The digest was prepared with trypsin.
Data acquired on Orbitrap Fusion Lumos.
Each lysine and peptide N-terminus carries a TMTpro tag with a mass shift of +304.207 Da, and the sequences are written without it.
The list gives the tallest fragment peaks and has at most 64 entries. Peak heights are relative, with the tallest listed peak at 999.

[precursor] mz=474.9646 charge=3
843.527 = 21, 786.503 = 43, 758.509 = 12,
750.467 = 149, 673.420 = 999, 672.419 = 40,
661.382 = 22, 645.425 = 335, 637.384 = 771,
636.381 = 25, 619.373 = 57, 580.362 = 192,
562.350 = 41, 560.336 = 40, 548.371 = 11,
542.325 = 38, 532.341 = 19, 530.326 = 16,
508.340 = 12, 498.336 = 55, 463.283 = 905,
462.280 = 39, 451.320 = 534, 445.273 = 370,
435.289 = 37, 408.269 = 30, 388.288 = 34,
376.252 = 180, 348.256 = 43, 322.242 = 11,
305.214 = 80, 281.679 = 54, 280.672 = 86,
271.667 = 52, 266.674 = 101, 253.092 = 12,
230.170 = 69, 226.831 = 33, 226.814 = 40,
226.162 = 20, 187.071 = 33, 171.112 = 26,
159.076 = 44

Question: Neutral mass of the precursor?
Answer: It is 1421.872 Da, since (m/z − 1.00728) × 3 gives that value.

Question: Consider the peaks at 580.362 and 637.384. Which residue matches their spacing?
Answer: Subtraction gives 57.022, which matches the residue mass of glycine (G) (57.021).

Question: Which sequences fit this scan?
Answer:
1. ASPLLGEK - very strong

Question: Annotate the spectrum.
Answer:
673.420	b4
463.283	b2
637.384	y3
451.320	y1
445.273	b2-H2O
645.425	a4
580.362	y2
376.252	b1
750.467	y4
305.214	whole tag
619.373	y3-H2O
281.679	y2-H2O^2
159.076	internal GE-CO
786.503	b5
348.256	a1
562.350	y2-H2O
560.336	b3
542.325	b3-H2O
435.289	a2
187.071	internal GE
171.112	internal LG
843.527	b6
226.162	y1^2
532.341	a3
758.509	a5

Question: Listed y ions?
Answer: y1, y2, y3 and y4.

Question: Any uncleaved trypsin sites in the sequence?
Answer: It has none.